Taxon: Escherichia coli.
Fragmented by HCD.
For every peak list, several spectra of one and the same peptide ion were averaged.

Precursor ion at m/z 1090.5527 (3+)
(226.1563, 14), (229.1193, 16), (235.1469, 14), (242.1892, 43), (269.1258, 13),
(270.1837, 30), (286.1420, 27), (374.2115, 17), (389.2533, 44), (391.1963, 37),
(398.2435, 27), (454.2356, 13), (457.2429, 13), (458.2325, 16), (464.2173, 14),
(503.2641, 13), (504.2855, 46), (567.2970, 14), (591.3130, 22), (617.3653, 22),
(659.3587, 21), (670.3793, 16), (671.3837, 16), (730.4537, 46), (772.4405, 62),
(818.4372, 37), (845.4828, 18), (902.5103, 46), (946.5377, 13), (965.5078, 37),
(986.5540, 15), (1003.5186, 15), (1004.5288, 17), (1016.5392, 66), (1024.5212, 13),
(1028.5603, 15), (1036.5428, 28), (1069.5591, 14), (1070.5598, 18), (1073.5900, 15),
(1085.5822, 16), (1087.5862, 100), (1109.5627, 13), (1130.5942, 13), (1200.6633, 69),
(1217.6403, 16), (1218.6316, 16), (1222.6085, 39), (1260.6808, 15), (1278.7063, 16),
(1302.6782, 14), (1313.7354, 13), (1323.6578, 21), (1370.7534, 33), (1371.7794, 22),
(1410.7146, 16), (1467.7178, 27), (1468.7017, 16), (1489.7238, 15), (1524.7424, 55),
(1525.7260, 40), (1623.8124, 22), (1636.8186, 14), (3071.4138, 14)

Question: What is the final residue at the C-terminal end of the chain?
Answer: Arginine (R)

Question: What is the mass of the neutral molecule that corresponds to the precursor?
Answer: First m/z − 1.00728, then × 3: 3268.636 Da.

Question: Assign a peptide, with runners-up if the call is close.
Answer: [+57.0215]-LVQFNIQQGIDGLYVGGSTGEAFVQSLSER, 99%

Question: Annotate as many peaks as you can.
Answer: 229.1193 = int. ID, 242.1892 = a2, 270.1837 = b2, 286.1420 = int. GID, 391.1963 = y3, 398.2435 = b3, 503.2641 = int. QFNI, 504.2855 = y4, 591.3130 = y5, 659.3587 = b5, 772.4405 = b6, 818.4372 = y7, 965.5078 = y8, 1028.5603 = b8, 1036.5428 = y9, 1085.5822 = b9, 1222.6085 = y11, 1323.6578 = y12, 1410.7146 = y13, 1467.7178 = y14, 1468.7017 = y14 iso1, 1524.7424 = y15, 1525.7260 = y15 iso1, 1623.8124 = y16

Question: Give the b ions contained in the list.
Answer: b2, b3, b5, b6, b8 and b9.

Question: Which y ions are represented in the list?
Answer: y3, y4, y5, y7, y8, y9, y11, y12, y13, y14, y15 and y16.